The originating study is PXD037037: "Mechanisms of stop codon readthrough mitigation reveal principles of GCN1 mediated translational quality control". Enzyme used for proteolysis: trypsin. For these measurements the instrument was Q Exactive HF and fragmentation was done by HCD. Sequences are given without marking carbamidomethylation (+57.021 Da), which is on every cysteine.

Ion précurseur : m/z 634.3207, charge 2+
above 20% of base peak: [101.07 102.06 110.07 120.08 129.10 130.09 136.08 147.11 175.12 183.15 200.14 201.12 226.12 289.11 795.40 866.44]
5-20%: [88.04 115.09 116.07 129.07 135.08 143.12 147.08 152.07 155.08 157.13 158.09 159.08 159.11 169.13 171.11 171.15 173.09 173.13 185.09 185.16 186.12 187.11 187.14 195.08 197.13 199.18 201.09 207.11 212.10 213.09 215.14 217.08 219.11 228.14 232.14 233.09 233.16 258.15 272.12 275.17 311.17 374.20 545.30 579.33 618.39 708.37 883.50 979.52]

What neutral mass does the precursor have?
From (m/z − 1.00728) × 2 we get 1266.627 Da.

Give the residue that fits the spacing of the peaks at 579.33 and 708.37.
Observed difference: 129.04. Matching residue: glutamate (E). Residue mass: 129.04.

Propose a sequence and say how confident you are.
SSNIASEFSIGR
ID confidence: 0.99
Other possibilities: none close

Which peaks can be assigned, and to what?
120.08 → Imm-F
866.44 → y8
175.12 → y1
795.40 → y7
102.06 → Imm-E
289.11 → b3
579.33 → y5
979.52 → y9
708.37 → y6
232.14 → y2
158.09 → y1-NH3
258.15 → int(SIG)
147.08 → a2

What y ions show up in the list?
y1, y2, y5, y6, y7, y8 and y9.

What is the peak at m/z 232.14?
For m/z 232.14, the assignment is y2: the last 2 residues (GR), charge 1+.

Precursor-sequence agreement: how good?
m/z calculated: 634.3175. Resulting error: +5.1 ppm.

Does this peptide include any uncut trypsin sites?
The peptide contains none.